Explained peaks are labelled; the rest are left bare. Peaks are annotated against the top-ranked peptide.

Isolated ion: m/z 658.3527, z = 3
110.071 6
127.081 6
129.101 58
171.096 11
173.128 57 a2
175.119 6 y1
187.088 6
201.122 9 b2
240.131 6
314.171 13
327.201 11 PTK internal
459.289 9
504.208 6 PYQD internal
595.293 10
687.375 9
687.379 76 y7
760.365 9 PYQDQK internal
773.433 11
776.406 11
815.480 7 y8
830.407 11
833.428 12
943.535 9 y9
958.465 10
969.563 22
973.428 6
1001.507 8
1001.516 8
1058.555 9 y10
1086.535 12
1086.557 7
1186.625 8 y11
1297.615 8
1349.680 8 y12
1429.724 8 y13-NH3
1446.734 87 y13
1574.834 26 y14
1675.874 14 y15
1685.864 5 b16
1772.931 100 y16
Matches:
1) SIPTKPYQDQKPGTSGLR (near certain, 99%)
PTMs: none; Calculated monoisotopic mass: 1972.0378 Da; Cleavages seen: 12 of 17; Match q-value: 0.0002; Peptide ends: one end was not made by the enzyme

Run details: The proteins were cleaved with trypsin.